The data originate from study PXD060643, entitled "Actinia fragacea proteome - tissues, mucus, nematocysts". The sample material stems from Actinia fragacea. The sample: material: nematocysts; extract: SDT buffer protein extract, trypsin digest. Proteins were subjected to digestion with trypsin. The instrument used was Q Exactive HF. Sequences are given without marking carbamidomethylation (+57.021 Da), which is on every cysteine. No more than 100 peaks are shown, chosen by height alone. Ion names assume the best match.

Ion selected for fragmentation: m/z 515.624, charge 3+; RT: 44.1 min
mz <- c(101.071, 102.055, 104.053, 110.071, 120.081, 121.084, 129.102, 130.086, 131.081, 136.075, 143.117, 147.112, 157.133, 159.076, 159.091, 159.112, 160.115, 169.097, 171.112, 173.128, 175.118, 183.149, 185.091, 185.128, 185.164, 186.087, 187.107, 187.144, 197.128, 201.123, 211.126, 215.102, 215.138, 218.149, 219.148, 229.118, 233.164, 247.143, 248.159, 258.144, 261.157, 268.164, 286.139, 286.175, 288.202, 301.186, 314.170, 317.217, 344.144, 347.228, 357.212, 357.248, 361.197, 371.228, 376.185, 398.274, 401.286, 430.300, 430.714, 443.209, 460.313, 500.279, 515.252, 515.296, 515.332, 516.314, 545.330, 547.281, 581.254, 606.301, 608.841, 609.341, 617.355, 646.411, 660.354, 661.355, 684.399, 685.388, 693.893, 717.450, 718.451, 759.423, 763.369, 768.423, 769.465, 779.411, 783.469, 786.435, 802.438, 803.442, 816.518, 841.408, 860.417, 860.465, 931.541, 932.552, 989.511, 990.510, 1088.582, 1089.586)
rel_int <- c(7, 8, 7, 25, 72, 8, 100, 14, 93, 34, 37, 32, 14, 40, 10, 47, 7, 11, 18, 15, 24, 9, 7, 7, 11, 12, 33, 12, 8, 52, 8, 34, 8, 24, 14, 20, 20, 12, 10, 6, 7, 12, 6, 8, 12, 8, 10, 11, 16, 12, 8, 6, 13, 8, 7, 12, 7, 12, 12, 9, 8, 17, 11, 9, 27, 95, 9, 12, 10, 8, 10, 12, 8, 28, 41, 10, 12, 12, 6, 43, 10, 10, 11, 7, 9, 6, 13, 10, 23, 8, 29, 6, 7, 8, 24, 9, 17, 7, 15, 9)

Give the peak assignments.
102.055 = immonium E, 129.102 = y1-H2O, 130.086 = y1-NH3, 131.081 = a2, 147.112 = y1, 159.076 = b2, 159.112 = y3++, 201.123 = y2-NH3, 218.149 = y2, 317.217 = y3, 344.144 = internal DDL, 357.212 = internal KVE, 398.274 = internal GIKV, 430.300 = y4, 443.209 = internal VDDL, 545.330 = y5, 608.841 = y11++, 609.341 = y11++ isotope, 660.354 = y6, 661.355 = y6 isotope, 685.388 = b7, 693.893 = y13++, 759.423 = y7, 768.423 = b8-H2O, 786.435 = b8, 860.465 = y8, 989.511 = y9, 990.510 = y9 isotope, 1088.582 = y10, 1089.586 = y10 isotope

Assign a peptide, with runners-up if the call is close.
SAGIKVETVDDLVAK
Match probability: 0.99